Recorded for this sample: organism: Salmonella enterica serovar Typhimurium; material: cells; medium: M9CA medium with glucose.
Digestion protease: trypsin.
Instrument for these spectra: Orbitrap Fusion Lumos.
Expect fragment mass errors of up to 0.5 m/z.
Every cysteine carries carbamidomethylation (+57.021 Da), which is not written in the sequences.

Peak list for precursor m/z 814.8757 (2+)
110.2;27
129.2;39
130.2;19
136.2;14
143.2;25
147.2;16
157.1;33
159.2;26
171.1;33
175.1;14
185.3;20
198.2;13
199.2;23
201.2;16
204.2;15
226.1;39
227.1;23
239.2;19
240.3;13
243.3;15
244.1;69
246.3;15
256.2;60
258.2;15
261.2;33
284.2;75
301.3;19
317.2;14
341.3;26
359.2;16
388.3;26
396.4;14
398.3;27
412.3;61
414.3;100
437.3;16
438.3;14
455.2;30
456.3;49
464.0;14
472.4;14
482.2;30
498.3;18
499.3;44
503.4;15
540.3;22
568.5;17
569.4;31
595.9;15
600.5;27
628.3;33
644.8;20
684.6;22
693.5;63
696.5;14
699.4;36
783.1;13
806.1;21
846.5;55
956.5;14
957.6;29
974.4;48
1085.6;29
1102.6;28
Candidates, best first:
- (+42.01)-SNPWQQFAETHNK	80%
Observed mass: 1627.737 Da
Ion assignments:
110.2;27 <immonium H>
129.2;39 <y(1)-H2O>
130.2;19 <n/a>
136.2;14 <n/a>
143.2;25 <n/a>
147.2;16 <y(1)>
157.1;33 <n/a>
159.2;26 <immonium W>
171.1;33 <n/a>
175.1;14 <n/a>
185.3;20 <n/a>
198.2;13 <n/a>
199.2;23 <n/a>
201.2;16 <n/a>
204.2;15 <n/a>
226.1;39 <b(2)-H2O>
227.1;23 <n/a>
239.2;19 <n/a>
240.3;13 <n/a>
243.3;15 <n/a>
244.1;69 <b(2)>
246.3;15 <n/a>
256.2;60 <n/a>
258.2;15 <n/a>
261.2;33 <y(2)>
284.2;75 <n/a>
301.3;19 <n/a>
317.2;14 <n/a>
341.3;26 <b(3)>
359.2;16 <n/a>
388.3;26 <n/a>
396.4;14 <n/a>
398.3;27 <y(3)>
412.3;61 <n/a>
414.3;100 <n/a>
437.3;16 <n/a>
438.3;14 <n/a>
455.2;30 <n/a>
456.3;49 <n/a>
464.0;14 <n/a>
472.4;14 <n/a>
482.2;30 <y(4)-NH3>
498.3;18 <n/a>
499.3;44 <y(4)>
503.4;15 <n/a>
540.3;22 <n/a>
568.5;17 <n/a>
569.4;31 <n/a>
595.9;15 <n/a>
600.5;27 <n/a>
628.3;33 <y(5)>
644.8;20 <y(10)^2+>
684.6;22 <n/a>
693.5;63 <y(11)^2+>
696.5;14 <n/a>
699.4;36 <y(6)>
783.1;13 <n/a>
806.1;21 <parent-H2O^2+>
846.5;55 <y(7)>
956.5;14 <y(8)-H2O>
957.6;29 <n/a>
974.4;48 <y(8)>
1085.6;29 <y(9)-NH3>
1102.6;28 <y(9)>